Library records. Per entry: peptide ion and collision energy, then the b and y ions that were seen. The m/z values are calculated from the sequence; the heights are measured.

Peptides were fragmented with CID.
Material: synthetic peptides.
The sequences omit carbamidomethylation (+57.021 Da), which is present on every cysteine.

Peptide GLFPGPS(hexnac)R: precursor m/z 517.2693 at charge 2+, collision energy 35
171.113 2 "b2+"
318.181 32 "b3+"
358.682 100 "y5++"
415.234 13 "b4+"
432.217 68 "y6++"
472.255 2 "b5+"
488.759 12 "y7++"
562.283 3 "y3+"
619.305 3 "y4+"
716.357 84 "y5+"
863.426 4 "y6+"

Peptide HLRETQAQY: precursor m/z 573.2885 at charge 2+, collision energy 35
251.150 5 "b2+"
310.140 4 "y2+"
381.177 2 "y3+"
383.204 4 "b6++"
407.251 2 "b3+"
418.722 14 "b7++"
482.752 100 "b8++"
509.235 1 "y4+"
536.294 2 "b4+"
637.342 2 "b5+"
765.400 12 "b6+"
836.437 21 "b7+"
895.427 9 "y7+"
964.496 2 "b8+"
1008.511 4 "y8+"

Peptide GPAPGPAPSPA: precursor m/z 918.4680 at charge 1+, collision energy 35
323.171 4 "b4+"
371.193 2 "y4+"
380.193 4 "b5+"
442.230 28 "y5+"
477.246 41 "b6+"
539.282 3 "y6+"
548.283 6 "b7+"
596.304 1 "y7+"
645.336 4 "b8+"
693.357 34 "y8+"
732.367 13 "b9+"
764.394 100 "y9+"
829.420 74 "b10+"
861.446 16 "y10+"